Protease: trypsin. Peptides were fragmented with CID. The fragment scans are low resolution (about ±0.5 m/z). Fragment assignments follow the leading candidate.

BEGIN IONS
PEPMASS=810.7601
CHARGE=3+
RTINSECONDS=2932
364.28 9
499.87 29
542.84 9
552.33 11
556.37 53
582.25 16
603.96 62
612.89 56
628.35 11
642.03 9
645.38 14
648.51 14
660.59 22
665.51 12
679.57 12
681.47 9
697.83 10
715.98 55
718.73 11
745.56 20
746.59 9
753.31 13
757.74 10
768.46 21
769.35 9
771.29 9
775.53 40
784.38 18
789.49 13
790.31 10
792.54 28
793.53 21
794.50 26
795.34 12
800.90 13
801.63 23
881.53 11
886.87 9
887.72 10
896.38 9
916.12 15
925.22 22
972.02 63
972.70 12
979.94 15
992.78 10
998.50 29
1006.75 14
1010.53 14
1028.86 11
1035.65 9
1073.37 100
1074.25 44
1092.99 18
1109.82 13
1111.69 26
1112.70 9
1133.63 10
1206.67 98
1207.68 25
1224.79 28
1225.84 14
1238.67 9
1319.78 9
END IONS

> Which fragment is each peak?
  582.25 y4
  681.47 y5
  768.46 y6
  881.53 y7
  1010.53 y8
  1206.67 y10
  1319.78 y11
  660.59 y11 2+
  998.50 b10
  499.87 b10 2+
  1111.69 b11
  556.37 b11 2+
  1224.79 b12
  612.89 b12 2+
  775.53 b15 2+
  925.22 b18 2+
  1006.75 b19 2+
  916.12 b18-H2O 2+
  603.96 y10 2+ or b12-H2O 2+
  769.35 y6 13C
  1112.70 b11 13C
  1207.68 y10 13C
  1225.84 b12 13C

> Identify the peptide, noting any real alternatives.
NARTADQAGLIIPVEISVYEDR
Probability: 99%
Close rivals: none close

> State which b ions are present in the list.
b10, b11, b12, b15, b18 and b19.

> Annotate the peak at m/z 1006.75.
The m/z 1006.75 peak is b19 2+, meaning the first 19 residues (NARTADQAGLIIPVEISVY), charge 2+.

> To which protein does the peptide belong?
Large ribosomal subunit protein uL11 (rplK, Q06796), residues 43 to 64.

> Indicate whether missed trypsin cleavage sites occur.
1, located after R3.